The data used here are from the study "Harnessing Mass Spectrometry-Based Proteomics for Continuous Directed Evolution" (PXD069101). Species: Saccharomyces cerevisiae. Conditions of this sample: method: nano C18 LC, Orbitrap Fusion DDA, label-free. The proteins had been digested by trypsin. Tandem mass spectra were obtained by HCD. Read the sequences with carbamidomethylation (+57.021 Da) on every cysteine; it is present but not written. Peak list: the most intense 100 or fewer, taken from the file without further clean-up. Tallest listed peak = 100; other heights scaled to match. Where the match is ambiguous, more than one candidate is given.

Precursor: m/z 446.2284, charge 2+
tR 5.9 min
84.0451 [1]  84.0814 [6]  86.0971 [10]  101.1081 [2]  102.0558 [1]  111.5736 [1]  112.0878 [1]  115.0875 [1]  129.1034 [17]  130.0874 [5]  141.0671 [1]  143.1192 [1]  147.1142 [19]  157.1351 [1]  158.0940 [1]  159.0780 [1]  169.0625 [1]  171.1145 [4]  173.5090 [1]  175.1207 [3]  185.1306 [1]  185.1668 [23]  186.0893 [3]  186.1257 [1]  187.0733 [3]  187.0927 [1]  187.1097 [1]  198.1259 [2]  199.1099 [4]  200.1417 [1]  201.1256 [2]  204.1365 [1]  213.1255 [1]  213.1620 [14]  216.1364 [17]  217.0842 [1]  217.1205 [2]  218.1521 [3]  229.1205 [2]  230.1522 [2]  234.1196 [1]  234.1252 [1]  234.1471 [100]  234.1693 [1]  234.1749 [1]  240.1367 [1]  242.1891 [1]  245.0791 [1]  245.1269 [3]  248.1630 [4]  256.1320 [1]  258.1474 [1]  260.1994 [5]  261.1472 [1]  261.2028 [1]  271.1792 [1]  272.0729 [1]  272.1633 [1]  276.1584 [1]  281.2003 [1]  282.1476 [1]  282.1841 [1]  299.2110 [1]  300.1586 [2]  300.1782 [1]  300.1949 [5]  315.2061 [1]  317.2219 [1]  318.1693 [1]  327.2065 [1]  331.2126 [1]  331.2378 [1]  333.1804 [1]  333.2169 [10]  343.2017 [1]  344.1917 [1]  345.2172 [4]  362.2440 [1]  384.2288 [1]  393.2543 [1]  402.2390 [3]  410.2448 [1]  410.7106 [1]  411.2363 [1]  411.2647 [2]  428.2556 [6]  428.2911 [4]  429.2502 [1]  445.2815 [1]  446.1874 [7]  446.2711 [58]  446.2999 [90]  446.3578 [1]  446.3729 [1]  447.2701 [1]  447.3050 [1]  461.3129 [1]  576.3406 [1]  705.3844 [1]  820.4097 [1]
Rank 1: ADEDVSKK
Reliability: 0.90
Molecular formula: C36H62N10O16; Explained intensity: 13%; Bonds covered: 6 of 7; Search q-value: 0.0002; From protein: tRNA-aminoacylation cofactor ARC1 (ARC1, P46672); Protein positions: 148-155; Organism: Saccharomyces cerevisiae; Residues whose order the peaks leave open: S6-K7
Annotation: 147.1142 y1, 362.2440 y3, 461.3129 y4, 576.3406 y5, 705.3844 y6, 820.4097 y7, 410.7106 y7^2+, 187.0733 b2, 129.1034 y1-18, 130.0874 y1-17, 345.2172 y3-17, 344.1917 y6-18^2+, 169.0625 b2-18, 159.0780 a2, 84.0451 Imm-E-18, 84.0814 Imm-K-17, 101.1081 Imm-K, 102.0558 Imm-E